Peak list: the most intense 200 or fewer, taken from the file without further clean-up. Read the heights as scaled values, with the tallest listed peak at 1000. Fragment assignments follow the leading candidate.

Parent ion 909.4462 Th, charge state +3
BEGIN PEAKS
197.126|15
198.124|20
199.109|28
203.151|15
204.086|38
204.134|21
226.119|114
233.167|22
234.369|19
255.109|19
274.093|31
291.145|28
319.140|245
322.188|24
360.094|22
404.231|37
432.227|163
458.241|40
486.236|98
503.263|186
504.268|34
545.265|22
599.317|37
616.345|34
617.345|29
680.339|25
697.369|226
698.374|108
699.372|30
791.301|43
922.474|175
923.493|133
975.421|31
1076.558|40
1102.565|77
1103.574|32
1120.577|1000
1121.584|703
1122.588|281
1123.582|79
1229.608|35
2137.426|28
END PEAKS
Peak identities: y9 = 1120.577 | y9 isotope = 1121.584 | y9 2nd isotope = 1122.588 | b3 = 319.140 | y5 = 697.369 | b5 = 503.263 | y7 = 922.474 | b4 = 432.227 | y7 isotope = 923.493 | int. PQ = 226.119 | y5 isotope = 698.374 | y9 3rd isotope = 1123.582 | y9-H2O = 1102.565 | a4 = 404.231 | b6 = 616.345 | b5 isotope = 504.268 | y9-H2O isotope = 1103.574 | y5 2nd isotope = 699.372 | b6 isotope = 617.345 | a3 = 291.145 | int. PT = 199.109 | y5-NH3 = 680.339 | int. PQ-CO = 198.124 | int. PV = 197.126
Putative peptide: [+57.0215]-GGFIALSQM[+15.9949]GDANASIPTPQPVYYR (35%)
Neutral mass: 2725.317 Da

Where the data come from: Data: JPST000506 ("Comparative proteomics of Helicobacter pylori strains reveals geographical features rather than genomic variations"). Recorded for this sample: organism: Helicobacter pylori. Proteolysis was carried out with trypsin.